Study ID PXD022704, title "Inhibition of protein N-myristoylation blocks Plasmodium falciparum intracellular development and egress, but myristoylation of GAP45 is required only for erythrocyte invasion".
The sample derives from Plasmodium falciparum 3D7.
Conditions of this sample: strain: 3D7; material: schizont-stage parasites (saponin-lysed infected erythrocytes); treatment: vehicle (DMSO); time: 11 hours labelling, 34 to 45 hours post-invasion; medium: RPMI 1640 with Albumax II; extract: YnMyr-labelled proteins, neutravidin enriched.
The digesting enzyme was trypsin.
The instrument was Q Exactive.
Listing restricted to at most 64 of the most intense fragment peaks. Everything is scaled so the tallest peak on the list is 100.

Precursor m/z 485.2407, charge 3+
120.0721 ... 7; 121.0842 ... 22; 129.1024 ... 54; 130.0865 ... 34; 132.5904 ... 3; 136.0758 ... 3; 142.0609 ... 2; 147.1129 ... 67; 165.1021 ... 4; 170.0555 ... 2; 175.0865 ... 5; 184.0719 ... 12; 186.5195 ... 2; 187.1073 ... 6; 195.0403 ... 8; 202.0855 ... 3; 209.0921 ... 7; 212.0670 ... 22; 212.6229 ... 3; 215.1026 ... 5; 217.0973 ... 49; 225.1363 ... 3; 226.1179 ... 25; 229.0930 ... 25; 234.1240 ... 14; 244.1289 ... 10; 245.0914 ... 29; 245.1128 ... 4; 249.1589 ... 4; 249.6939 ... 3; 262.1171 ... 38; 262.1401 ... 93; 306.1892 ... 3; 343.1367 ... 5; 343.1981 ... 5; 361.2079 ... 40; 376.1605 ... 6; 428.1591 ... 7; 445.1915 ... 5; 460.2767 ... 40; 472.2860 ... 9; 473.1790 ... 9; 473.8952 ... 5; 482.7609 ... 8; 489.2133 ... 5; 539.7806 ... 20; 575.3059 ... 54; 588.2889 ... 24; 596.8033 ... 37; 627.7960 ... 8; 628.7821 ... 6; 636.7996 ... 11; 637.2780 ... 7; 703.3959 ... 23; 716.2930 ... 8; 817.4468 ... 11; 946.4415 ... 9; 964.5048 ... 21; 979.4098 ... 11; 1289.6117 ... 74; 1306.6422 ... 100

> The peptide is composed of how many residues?
12 residues.

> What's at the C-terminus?
K = lysine.

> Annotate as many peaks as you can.
147.1129 (y1) | 262.1401 (y2) | 361.2079 (y3) | 460.2767 (y4) | 575.3059 (y5) | 703.3959 (y6) | 817.4468 (y7) | 964.5048 (y8) | 482.7609 (y8^2) | 539.7806 (y9^2) | 596.8033 (y10^2) | 1306.6422 (y11) | 262.1171 (b2) | 376.1605 (b3) | 637.2780 (b5) | 129.1024 (y1-H2O) | 130.0865 (y1-NH3) | 244.1289 (y2-H2O) | 245.1128 (y2-NH3) | 343.1981 (y3-H2O) | 245.0914 (b2-NH3) | 473.1790 (b4-NH3) | 489.2133 (b8-NH3^2) | 588.2889 (b10-NH3^2) | 1289.6117 (b11-H2O) | 234.1240 (a2) | 187.1073 (int(DV-CO)) | 215.1026 (int(DV)) | 229.0930 (int(NN)) | 343.1367 (int(NNN))

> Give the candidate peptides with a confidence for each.
1. FNNNFNKDVVDK (almost certain)

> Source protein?
Merozoite surface protein 1 (MSP1, Q8I0U8), residues 521 to 532.

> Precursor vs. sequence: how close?
The m/z should be 485.2405 in theory, so the error is +0.4 ppm.